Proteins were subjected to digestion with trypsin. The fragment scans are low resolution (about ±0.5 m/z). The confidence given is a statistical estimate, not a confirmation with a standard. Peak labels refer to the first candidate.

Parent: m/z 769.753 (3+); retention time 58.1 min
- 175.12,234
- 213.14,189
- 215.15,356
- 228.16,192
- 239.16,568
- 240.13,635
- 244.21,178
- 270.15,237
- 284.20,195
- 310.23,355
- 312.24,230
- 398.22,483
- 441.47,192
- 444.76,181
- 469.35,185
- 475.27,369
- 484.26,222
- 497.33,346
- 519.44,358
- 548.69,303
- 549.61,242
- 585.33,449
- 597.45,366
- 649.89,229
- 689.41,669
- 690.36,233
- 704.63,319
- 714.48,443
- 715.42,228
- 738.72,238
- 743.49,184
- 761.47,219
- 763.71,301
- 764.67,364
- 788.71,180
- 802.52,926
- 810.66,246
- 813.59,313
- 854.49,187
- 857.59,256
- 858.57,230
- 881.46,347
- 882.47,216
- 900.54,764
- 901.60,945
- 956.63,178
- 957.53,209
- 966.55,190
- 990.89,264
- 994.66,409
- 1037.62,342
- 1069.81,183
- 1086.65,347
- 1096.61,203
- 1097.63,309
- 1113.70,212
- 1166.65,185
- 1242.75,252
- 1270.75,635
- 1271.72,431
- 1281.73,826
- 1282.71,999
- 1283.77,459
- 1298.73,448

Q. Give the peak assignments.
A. {"y1": 175.12, "y4": 484.26, "y5": 585.33, "y6": 714.48, "y7": 813.59, "y8": 900.54, "y9": 1037.62, "y10": 1166.65, "y20(2+)": 1097.63, "b2": 270.15, "b9": 881.46, "b9(2+)": 441.47, "b10": 994.66, "b12": 1270.75, "b13(2+)": 704.63, "y9(2+) or y14(3+)": 519.44, "p-18(3+)": 763.71, "y6 isotope": 715.42, "b9 isotope": 882.47, "b12 isotope": 1271.72}

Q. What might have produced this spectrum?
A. LRVTGPEGALFEHSVETPLVR (confidence 99%)

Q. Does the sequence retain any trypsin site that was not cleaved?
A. 1, on the C-terminal side of R2.

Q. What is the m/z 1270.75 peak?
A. mz=1270.75; ion=b12; description=the first 12 residues (LRVTGPEGALFE), charge 1+

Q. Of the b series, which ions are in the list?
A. b2, b9, b10, b12 and b13.